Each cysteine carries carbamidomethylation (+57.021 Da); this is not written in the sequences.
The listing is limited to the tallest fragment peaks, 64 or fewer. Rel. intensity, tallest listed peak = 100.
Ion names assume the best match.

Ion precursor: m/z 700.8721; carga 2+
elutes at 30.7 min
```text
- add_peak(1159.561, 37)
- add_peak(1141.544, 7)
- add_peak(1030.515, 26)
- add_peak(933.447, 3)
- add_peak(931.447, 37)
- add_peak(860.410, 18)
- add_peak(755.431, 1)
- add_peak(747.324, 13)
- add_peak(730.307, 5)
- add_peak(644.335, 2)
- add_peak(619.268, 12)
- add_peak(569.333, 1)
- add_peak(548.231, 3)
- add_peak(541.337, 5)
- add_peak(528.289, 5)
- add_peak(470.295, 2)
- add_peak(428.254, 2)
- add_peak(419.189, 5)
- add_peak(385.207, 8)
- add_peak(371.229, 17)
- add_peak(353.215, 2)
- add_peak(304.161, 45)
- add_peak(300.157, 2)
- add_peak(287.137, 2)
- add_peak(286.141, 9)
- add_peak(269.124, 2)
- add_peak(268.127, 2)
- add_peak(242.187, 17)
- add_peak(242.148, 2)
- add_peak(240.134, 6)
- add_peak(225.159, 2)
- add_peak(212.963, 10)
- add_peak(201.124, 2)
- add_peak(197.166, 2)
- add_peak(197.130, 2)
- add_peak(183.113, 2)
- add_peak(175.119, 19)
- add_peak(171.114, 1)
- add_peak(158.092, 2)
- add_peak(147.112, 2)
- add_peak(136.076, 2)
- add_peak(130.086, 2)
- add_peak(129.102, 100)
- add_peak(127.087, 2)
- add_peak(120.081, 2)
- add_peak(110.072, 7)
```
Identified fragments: 175.119 y1; 304.161 y2; 419.189 y3; 548.231 y4; 619.268 y5; 747.324 y6; 860.410 y7; 931.447 y8; 1030.515 y9; 1159.561 y10; 644.335 y11^2; 242.187 b2; 371.229 b3; 470.295 b4; 541.337 b5; 158.092 y1-NH3; 287.137 y2-NH3; 730.307 y6-NH3; 1141.544 y10-H2O; 225.159 b2-NH3; 353.215 b3-H2O; 171.114 int(VA); 242.148 int(LQ); 300.157 int(EVA)
Rank 1: LKEVALQAEDER (confidence 99%)
Modifications: none
Mass error: -0.8 ppm
Matched intensity: 62%
Bonds covered: 11 of 11
Protein match: Myosin motor domain-containing protein (DPMN_026642, A0A9D4RDQ0)
Protein positions: 1744-1755
Residues whose order the peaks leave open: none

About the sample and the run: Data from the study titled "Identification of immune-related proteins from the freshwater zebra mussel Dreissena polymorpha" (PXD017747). The origin of the sample is Dreissena polymorpha. The sample was digested using trypsin. Instrument: Q Exactive HF.